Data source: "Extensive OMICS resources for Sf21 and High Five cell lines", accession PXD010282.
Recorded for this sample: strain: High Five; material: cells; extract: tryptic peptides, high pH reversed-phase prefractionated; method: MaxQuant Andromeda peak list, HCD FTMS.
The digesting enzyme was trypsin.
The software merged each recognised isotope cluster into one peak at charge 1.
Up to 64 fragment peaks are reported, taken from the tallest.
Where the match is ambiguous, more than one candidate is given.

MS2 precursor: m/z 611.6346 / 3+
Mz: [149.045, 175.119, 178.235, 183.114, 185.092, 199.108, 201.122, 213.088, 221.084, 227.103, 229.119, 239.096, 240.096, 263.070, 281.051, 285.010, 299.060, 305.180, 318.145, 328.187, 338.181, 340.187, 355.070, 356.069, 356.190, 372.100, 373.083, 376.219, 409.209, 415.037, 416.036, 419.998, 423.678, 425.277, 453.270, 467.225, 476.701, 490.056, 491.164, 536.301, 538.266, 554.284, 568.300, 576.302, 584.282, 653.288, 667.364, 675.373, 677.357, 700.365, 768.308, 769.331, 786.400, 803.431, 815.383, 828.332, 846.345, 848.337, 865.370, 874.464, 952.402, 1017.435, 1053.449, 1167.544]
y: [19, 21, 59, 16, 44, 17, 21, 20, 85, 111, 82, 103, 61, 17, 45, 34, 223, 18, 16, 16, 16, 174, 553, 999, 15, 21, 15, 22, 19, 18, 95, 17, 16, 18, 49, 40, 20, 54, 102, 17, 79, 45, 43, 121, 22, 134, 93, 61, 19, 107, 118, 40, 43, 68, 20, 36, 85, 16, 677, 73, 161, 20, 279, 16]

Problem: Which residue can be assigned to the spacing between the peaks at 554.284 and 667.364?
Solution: Between the peaks lies a gap of 113.080, matching leucine or isoleucine (L/I), for which the residue mass is 113.084.

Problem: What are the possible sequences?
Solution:
* LDVPELITSPDDAYER (prob. 99%)

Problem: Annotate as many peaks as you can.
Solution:
175.119  y1
467.225  y3
538.266  y4
653.288  y5
768.308  y6
865.370  y7
952.402  y8
476.701  y8(2+)
1053.449  y9
229.119  b2
328.187  b3
554.284  b5
667.364  b6
318.145  y5-H2O(2+)
848.337  y7-NH3
201.122  a2
340.187  int PEL
453.270  int PELI

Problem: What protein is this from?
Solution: NADH dehydrogenase [ubiquinone] 1 alpha subcomplex subunit 10, mitochondrial (LOC113494306, A0A7E5VJL3, Trichoplusia ni), residues 348 to 363.

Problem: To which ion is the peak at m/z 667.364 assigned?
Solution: Ion: b6. m/z: 667.364. Corresponds to the first 6 residues (LDVPEL), charge 1+.